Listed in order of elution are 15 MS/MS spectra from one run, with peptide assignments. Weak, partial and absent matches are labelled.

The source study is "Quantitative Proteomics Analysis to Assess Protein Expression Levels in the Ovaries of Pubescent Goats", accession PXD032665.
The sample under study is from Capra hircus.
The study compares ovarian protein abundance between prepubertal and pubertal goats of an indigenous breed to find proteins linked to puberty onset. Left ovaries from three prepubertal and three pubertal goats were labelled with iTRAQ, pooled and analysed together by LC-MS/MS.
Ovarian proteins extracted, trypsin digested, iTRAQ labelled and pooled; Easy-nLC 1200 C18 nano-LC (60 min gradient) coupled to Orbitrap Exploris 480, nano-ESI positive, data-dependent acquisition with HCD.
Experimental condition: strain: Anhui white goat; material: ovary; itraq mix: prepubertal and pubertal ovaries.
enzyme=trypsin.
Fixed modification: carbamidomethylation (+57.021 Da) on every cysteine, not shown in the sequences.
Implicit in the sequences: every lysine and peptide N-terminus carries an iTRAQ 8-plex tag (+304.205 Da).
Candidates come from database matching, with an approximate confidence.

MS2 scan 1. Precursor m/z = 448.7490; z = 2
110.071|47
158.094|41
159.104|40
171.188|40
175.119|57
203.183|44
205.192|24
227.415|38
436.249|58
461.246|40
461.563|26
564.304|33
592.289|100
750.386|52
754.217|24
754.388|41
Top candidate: unidentified
Neutral mass: 895.483 Da

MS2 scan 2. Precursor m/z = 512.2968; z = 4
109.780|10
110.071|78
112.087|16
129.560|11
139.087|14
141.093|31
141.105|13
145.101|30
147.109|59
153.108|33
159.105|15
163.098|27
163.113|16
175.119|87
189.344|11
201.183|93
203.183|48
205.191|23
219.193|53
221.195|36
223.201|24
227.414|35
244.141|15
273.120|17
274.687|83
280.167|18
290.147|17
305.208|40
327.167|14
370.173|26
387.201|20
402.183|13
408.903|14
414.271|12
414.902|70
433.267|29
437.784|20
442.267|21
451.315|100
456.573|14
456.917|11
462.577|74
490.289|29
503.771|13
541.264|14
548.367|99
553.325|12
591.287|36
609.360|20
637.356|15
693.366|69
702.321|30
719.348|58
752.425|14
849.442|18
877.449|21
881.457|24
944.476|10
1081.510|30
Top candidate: unidentified
Neutral mass: 2045.158 Da

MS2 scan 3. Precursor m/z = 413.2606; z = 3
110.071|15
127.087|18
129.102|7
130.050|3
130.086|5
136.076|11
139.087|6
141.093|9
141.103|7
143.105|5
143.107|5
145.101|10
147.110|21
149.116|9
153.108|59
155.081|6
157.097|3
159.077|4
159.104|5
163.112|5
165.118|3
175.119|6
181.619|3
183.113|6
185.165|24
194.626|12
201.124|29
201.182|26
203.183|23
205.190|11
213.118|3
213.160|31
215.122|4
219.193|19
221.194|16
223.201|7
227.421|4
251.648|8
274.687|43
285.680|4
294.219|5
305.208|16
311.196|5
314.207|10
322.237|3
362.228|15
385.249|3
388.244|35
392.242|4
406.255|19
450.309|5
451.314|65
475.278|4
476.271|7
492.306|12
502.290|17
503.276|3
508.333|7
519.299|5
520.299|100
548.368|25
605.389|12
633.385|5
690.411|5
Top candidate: ASGLGPK, probability 0.35
Neutral mass: 1236.760 Da
Fragment annotation:
110.071|15 [unknown]
127.087|18 [unknown]
129.102|7 [unknown]
130.050|3 [unknown]
130.086|5 [unknown]
136.076|11 [unknown]
139.087|6 [unknown]
141.093|9 [unknown]
141.103|7 [unknown]
143.105|5 [unknown]
143.107|5 [unknown]
145.101|10 [unknown]
147.110|21 [unknown]
149.116|9 [unknown]
153.108|59 [unknown]
155.081|6 [unknown]
157.097|3 [unknown]
159.077|4 [unknown]
159.104|5 [unknown]
163.112|5 [unknown]
165.118|3 [unknown]
175.119|6 [unknown]
181.619|3 [unknown]
183.113|6 [unknown]
185.165|24 [unknown]
194.626|12 [unknown]
201.124|29 [unknown]
201.182|26 [unknown]
203.183|23 [unknown]
205.190|11 [unknown]
213.118|3 [unknown]
213.160|31 [unknown]
215.122|4 [unknown]
219.193|19 [unknown]
221.194|16 [unknown]
223.201|7 [unknown]
227.421|4 [unknown]
251.648|8 [unknown]
274.687|43 [y2++]
285.680|4 [unknown]
294.219|5 [unknown]
305.208|16 [cleaved tag]
311.196|5 [unknown]
314.207|10 [unknown]
322.237|3 [unknown]
362.228|15 [unknown]
385.249|3 [unknown]
388.244|35 [unknown]
392.242|4 [unknown]
406.255|19 [unknown]
450.309|5 [unknown]
451.314|65 [y1]
475.278|4 [unknown]
476.271|7 [unknown]
492.306|12 [a3]
502.290|17 [b3-H2O]
503.276|3 [unknown]
508.333|7 [unknown]
519.299|5 [unknown]
520.299|100 [b3]
548.368|25 [y2]
605.389|12 [y3]
633.385|5 [b4]
690.411|5 [b5]

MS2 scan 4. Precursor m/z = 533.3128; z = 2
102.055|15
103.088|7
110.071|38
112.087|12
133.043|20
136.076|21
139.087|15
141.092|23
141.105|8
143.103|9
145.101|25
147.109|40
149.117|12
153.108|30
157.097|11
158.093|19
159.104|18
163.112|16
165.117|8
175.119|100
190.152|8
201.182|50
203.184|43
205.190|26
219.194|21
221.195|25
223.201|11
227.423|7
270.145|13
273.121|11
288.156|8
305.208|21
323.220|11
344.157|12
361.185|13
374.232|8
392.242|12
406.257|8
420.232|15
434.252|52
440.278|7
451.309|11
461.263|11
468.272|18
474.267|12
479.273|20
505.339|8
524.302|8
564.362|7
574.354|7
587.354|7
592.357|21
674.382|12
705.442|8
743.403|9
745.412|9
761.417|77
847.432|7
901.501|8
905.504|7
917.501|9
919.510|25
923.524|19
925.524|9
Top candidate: SLSAIDR, probability 0.20; else SISLEGR, probability 0.10
Another sequence also explains some of the peaks.
Neutral mass: 1064.611 Da
Fragment annotation (best match):
102.055|15 [unknown]
103.088|7 [unknown]
110.071|38 [unknown]
112.087|12 [Imm-R-NH3]
133.043|20 [unknown]
136.076|21 [unknown]
139.087|15 [unknown]
141.092|23 [unknown]
141.105|8 [unknown]
143.103|9 [unknown]
145.101|25 [unknown]
147.109|40 [unknown]
149.117|12 [unknown]
153.108|30 [unknown]
157.097|11 [unknown]
158.093|19 [y1-NH3]
159.104|18 [unknown]
163.112|16 [unknown]
165.117|8 [unknown]
175.119|100 [y1]
190.152|8 [unknown]
201.182|50 [unknown]
203.184|43 [unknown]
205.190|26 [unknown]
219.194|21 [unknown]
221.195|25 [unknown]
223.201|11 [unknown]
227.423|7 [unknown]
270.145|13 [unknown]
273.121|11 [y2-NH3]
288.156|8 [unknown]
305.208|21 [unknown]
323.220|11 [unknown]
344.157|12 [unknown]
361.185|13 [unknown]
374.232|8 [unknown]
392.242|12 [b1]
406.257|8 [unknown]
420.232|15 [unknown]
434.252|52 [unknown]
440.278|7 [unknown]
451.309|11 [unknown]
461.263|11 [unknown]
468.272|18 [unknown]
474.267|12 [y4]
479.273|20 [unknown]
505.339|8 [b2]
524.302|8 [p-H2O++]
564.362|7 [a3]
574.354|7 [b3-H2O]
587.354|7 [unknown]
592.357|21 [b3]
674.382|12 [y6]
705.442|8 [unknown]
743.403|9 [unknown]
745.412|9 [unknown]
761.417|77 [unknown]
847.432|7 [unknown]
901.501|8 [unknown]
905.504|7 [unknown]
917.501|9 [unknown]
919.510|25 [unknown]
923.524|19 [unknown]
925.524|9 [unknown]

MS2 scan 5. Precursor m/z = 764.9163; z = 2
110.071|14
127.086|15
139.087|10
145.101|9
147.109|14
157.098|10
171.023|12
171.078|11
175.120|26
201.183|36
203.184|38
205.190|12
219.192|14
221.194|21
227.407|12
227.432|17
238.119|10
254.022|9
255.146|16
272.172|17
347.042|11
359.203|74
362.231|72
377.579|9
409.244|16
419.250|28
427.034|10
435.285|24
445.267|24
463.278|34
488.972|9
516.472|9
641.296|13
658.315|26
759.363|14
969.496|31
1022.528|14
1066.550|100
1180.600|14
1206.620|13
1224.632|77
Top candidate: GTPPLTPSDSPR, probability 0.98
Backbone bonds with an ion: 8 of 11; Neutral mass: 1527.818 Da
Fragment annotation:
110.071|14 [unknown]
127.086|15 [unknown]
139.087|10 [unknown]
145.101|9 [unknown]
147.109|14 [unknown]
157.098|10 [unknown]
171.023|12 [unknown]
171.078|11 [unknown]
175.120|26 [y1]
201.183|36 [unknown]
203.184|38 [unknown]
205.190|12 [unknown]
219.192|14 [unknown]
221.194|21 [unknown]
227.407|12 [unknown]
227.432|17 [unknown]
238.119|10 [unknown]
254.022|9 [unknown]
255.146|16 [y2-NH3]
272.172|17 [y2]
347.042|11 [unknown]
359.203|74 [y3]
362.231|72 [b1]
377.579|9 [unknown]
409.244|16 [int. TPPL]
419.250|28 [unknown]
427.034|10 [unknown]
435.285|24 [a2]
445.267|24 [b2-H2O]
463.278|34 [b2]
488.972|9 [unknown]
516.472|9 [unknown]
641.296|13 [y6-NH3]
658.315|26 [y6]
759.363|14 [y7]
969.496|31 [y9]
1022.528|14 [unknown]
1066.550|100 [y10]
1180.600|14 [unknown]
1206.620|13 [unknown]
1224.632|77 [unknown]

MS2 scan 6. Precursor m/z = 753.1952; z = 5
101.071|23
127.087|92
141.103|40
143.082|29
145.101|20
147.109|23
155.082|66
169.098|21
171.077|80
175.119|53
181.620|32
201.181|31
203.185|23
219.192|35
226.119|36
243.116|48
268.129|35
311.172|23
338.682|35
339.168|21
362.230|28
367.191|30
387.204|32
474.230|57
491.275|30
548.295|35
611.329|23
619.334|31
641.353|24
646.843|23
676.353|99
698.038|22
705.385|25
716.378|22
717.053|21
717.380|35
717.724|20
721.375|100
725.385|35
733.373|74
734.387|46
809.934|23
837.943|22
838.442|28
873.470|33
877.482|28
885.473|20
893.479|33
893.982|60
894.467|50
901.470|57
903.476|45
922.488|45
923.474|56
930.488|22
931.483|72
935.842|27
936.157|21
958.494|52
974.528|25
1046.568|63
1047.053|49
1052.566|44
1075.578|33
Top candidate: unidentified
Neutral mass: 3760.940 Da

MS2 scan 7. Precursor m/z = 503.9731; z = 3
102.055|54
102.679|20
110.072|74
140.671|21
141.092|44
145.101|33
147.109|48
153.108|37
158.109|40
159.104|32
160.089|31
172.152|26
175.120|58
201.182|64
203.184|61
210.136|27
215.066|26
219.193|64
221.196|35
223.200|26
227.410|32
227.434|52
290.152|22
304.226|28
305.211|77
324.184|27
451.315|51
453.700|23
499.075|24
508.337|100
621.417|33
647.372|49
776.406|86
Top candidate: LNDELLGK, probability 0.95
Backbone bonds with an ion: 4 of 7; Source protein: AT-rich interactive domain-containing protein 4A (ARID4A, A0A452FIV6); Neutral mass: 1508.897 Da
Fragment annotation:
102.055|54 [Imm-E]
102.679|20 [unknown]
110.072|74 [unknown]
140.671|21 [unknown]
141.092|44 [unknown]
145.101|33 [unknown]
147.109|48 [unknown]
153.108|37 [unknown]
158.109|40 [unknown]
159.104|32 [unknown]
160.089|31 [unknown]
172.152|26 [unknown]
175.120|58 [unknown]
201.182|64 [unknown]
203.184|61 [unknown]
210.136|27 [unknown]
215.066|26 [unknown]
219.193|64 [unknown]
221.196|35 [unknown]
223.200|26 [unknown]
227.410|32 [unknown]
227.434|52 [unknown]
290.152|22 [unknown]
304.226|28 [unknown]
305.211|77 [cleaved tag]
324.184|27 [unknown]
451.315|51 [y1]
453.700|23 [unknown]
499.075|24 [unknown]
508.337|100 [y2]
621.417|33 [y3]
647.372|49 [unknown]
776.406|86 [b4]

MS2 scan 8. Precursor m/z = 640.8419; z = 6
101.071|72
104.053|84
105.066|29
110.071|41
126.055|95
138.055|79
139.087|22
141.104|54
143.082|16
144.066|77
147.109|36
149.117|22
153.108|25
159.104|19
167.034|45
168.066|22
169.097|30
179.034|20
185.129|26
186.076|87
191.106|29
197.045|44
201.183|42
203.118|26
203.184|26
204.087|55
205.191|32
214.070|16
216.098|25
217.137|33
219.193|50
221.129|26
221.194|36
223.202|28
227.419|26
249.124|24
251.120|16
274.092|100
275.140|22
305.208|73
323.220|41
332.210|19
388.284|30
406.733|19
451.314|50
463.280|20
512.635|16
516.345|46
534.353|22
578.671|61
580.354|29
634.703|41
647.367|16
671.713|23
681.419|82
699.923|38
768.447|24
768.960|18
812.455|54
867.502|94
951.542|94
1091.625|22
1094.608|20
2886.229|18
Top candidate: unassigned
Neutral mass: 3839.008 Da

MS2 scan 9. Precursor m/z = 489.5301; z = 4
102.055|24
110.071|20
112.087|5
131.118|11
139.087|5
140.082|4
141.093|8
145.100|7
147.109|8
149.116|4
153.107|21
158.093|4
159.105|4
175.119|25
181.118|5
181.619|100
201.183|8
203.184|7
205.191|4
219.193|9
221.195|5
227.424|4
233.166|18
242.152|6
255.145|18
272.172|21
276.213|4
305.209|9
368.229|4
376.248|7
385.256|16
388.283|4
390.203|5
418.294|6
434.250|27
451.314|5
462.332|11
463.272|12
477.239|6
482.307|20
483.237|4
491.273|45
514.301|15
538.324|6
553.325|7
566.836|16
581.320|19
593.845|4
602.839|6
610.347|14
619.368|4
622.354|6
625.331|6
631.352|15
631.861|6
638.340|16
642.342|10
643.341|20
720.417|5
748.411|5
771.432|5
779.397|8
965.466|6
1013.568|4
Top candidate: unassigned
Neutral mass: 1954.091 Da

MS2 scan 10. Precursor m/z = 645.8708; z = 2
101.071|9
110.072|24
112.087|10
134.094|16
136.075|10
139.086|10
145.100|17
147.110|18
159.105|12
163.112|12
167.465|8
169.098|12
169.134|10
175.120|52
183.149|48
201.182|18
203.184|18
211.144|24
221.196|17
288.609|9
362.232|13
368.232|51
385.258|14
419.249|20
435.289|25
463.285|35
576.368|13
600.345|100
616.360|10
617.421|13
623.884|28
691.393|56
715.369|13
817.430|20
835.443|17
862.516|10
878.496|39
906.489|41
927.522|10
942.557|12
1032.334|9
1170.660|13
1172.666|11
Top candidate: none found
Neutral mass: 1289.727 Da

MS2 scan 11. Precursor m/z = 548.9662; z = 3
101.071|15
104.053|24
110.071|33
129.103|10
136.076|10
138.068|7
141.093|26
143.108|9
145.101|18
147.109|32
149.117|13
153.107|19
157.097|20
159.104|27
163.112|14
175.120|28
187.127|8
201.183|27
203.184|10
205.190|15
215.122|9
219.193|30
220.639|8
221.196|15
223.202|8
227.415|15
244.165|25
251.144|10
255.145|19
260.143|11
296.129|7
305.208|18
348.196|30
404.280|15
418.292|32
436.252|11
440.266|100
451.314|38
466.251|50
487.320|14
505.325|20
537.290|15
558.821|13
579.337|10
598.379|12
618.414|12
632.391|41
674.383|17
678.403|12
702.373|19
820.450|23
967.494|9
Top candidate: LVDMGM[Oxidation]VLPGHR, probability 0.85
Backbone bonds with an ion: 7 of 11; Neutral mass: 1643.877 Da
Fragment annotation:
101.071|15 [unknown]
104.053|24 [Imm-M]
110.071|33 [Imm-H]
129.103|10 [unknown]
136.076|10 [unknown]
138.068|7 [unknown]
141.093|26 [unknown]
143.108|9 [unknown]
145.101|18 [unknown]
147.109|32 [unknown]
149.117|13 [unknown]
153.107|19 [unknown]
157.097|20 [unknown]
159.104|27 [unknown]
163.112|14 [unknown]
175.120|28 [y1]
187.127|8 [unknown]
201.183|27 [unknown]
203.184|10 [unknown]
205.190|15 [unknown]
215.122|9 [unknown]
219.193|30 [unknown]
220.639|8 [unknown]
221.196|15 [unknown]
223.202|8 [unknown]
227.415|15 [unknown]
244.165|25 [unknown]
251.144|10 [unknown]
255.145|19 [unknown]
260.143|11 [unknown]
296.129|7 [unknown]
305.208|18 [unknown]
348.196|30 [unknown]
404.280|15 [unknown]
418.292|32 [b1]
436.252|11 [unknown]
440.266|100 [unknown]
451.314|38 [unknown]
466.251|50 [y4]
487.320|14 [unknown]
505.325|20 [unknown]
537.290|15 [unknown]
558.821|13 [unknown]
579.337|10 [y5]
598.379|12 [unknown]
618.414|12 [unknown]
632.391|41 [b3]
674.383|17 [unknown]
678.403|12 [y6]
702.373|19 [unknown]
820.450|23 [b5]
967.494|9 [b6]

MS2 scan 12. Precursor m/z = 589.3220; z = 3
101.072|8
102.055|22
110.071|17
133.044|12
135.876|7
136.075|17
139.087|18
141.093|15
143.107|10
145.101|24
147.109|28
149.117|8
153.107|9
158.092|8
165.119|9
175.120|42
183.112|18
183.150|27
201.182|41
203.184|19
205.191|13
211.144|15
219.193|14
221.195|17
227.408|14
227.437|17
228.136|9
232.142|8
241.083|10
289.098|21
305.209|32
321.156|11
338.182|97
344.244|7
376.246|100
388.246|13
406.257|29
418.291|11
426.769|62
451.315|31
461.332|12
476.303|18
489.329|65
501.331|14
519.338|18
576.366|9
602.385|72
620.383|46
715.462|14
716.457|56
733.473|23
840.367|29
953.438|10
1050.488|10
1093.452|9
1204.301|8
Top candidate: AILNPLCQVDYR, probability 0.95
Backbone bonds with an ion: 7 of 11; Neutral mass: 1764.944 Da
Fragment annotation:
101.072|8 [unknown]
102.055|22 [unknown]
110.071|17 [unknown]
133.044|12 [Imm-C(cam)]
135.876|7 [unknown]
136.075|17 [Imm-Y]
139.087|18 [unknown]
141.093|15 [unknown]
143.107|10 [unknown]
145.101|24 [unknown]
147.109|28 [unknown]
149.117|8 [unknown]
153.107|9 [unknown]
158.092|8 [y1-NH3]
165.119|9 [unknown]
175.120|42 [y1]
183.112|18 [unknown]
183.150|27 [unknown]
201.182|41 [unknown]
203.184|19 [unknown]
205.191|13 [unknown]
211.144|15 [unknown]
219.193|14 [unknown]
221.195|17 [unknown]
227.408|14 [unknown]
227.437|17 [unknown]
228.136|9 [unknown]
232.142|8 [unknown]
241.083|10 [unknown]
289.098|21 [unknown]
305.209|32 [cleaved tag]
321.156|11 [y2-NH3]
338.182|97 [y2]
344.244|7 [unknown]
376.246|100 [b1]
388.246|13 [unknown]
406.257|29 [unknown]
418.291|11 [unknown]
426.769|62 [unknown]
451.315|31 [unknown]
461.332|12 [a2]
476.303|18 [unknown]
489.329|65 [b2]
501.331|14 [unknown]
519.338|18 [unknown]
576.366|9 [unknown]
602.385|72 [unknown]
620.383|46 [unknown]
715.462|14 [unknown]
716.457|56 [b4]
733.473|23 [unknown]
840.367|29 [y6]
953.438|10 [y7]
1050.488|10 [y8]
1093.452|9 [unknown]
1204.301|8 [unknown]

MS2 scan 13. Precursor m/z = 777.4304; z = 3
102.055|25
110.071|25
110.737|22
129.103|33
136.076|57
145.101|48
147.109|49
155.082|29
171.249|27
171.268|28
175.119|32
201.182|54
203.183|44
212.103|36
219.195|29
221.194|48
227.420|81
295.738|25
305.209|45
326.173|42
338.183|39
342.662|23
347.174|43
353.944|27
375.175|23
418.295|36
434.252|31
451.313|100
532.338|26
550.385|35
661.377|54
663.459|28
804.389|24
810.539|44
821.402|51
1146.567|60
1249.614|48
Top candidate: LNECPLDPGGYFIVK, probability 0.90
Backbone bonds with an ion: 9 of 14; Neutral mass: 2329.269 Da
Fragment annotation:
102.055|25 [Imm-E]
110.071|25 [unknown]
110.737|22 [unknown]
129.103|33 [unknown]
136.076|57 [Imm-Y]
145.101|48 [unknown]
147.109|49 [unknown]
155.082|29 [unknown]
171.249|27 [unknown]
171.268|28 [unknown]
175.119|32 [unknown]
201.182|54 [unknown]
203.183|44 [unknown]
212.103|36 [int. PGG]
219.195|29 [unknown]
221.194|48 [unknown]
227.420|81 [unknown]
295.738|25 [unknown]
305.209|45 [cleaved tag]
326.173|42 [unknown]
338.183|39 [unknown]
342.662|23 [unknown]
347.174|43 [unknown]
353.944|27 [unknown]
375.175|23 [unknown]
418.295|36 [b1]
434.252|31 [unknown]
451.313|100 [y1]
532.338|26 [b2]
550.385|35 [y2]
661.377|54 [b3]
663.459|28 [y3]
804.389|24 [b4-NH3]
810.539|44 [y4]
821.402|51 [b4]
1146.567|60 [b7]
1249.614|48 [unknown]

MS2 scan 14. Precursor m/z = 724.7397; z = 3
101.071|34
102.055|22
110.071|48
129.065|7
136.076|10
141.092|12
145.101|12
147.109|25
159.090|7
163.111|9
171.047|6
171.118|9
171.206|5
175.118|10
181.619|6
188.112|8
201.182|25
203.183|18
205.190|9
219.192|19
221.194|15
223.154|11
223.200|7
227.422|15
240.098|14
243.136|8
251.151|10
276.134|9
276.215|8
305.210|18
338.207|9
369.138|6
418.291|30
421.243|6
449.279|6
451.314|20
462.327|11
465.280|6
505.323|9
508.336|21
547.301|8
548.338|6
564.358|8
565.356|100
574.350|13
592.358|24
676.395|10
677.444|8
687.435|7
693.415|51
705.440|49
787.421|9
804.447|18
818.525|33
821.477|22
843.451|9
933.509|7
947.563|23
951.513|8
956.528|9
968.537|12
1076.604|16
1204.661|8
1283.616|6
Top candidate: none found
Neutral mass: 2171.197 Da

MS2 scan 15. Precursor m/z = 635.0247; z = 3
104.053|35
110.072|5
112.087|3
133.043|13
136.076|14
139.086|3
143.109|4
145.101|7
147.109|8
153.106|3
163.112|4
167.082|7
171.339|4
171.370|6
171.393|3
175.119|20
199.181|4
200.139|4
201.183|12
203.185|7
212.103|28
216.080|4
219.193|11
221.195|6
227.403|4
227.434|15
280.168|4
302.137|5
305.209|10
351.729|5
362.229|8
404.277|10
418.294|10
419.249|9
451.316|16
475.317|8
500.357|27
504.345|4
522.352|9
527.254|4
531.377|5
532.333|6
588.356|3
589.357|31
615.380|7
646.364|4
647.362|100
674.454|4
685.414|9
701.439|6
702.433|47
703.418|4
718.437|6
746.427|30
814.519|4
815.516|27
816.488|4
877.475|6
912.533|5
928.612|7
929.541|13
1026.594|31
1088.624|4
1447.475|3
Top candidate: GGLDVMPNISDVLLR, probability 0.98
Backbone bonds with an ion: 10 of 14; Neutral mass: 1902.052 Da
Fragment annotation:
104.053|35 [Imm-M]
110.072|5 [unknown]
112.087|3 [Imm-R-NH3]
133.043|13 [unknown]
136.076|14 [unknown]
139.086|3 [unknown]
143.109|4 [unknown]
145.101|7 [unknown]
147.109|8 [unknown]
153.106|3 [unknown]
163.112|4 [unknown]
167.082|7 [unknown]
171.339|4 [unknown]
171.370|6 [unknown]
171.393|3 [unknown]
175.119|20 [y1]
199.181|4 [unknown]
200.139|4 [unknown]
201.183|12 [unknown]
203.185|7 [unknown]
212.103|28 [int. PN]
216.080|4 [unknown]
219.193|11 [unknown]
221.195|6 [unknown]
227.403|4 [unknown]
227.434|15 [unknown]
280.168|4 [unknown]
302.137|5 [unknown]
305.209|10 [cleaved tag]
351.729|5 [unknown]
362.229|8 [b1]
404.277|10 [unknown]
418.294|10 [unknown]
419.249|9 [b2]
451.316|16 [unknown]
475.317|8 [unknown]
500.357|27 [y4]
504.345|4 [a3]
522.352|9 [unknown]
527.254|4 [unknown]
531.377|5 [unknown]
532.333|6 [b3]
588.356|3 [unknown]
589.357|31 [unknown]
615.380|7 [y5]
646.364|4 [unknown]
647.362|100 [b4]
674.454|4 [unknown]
685.414|9 [unknown]
701.439|6 [unknown]
702.433|47 [unknown]
703.418|4 [unknown]
718.437|6 [a5]
746.427|30 [b5]
814.519|4 [unknown]
815.516|27 [unknown]
816.488|4 [unknown]
877.475|6 [b6]
912.533|5 [y8-NH3]
928.612|7 [unknown]
929.541|13 [y8]
1026.594|31 [y9]
1088.624|4 [unknown]
1447.475|3 [unknown]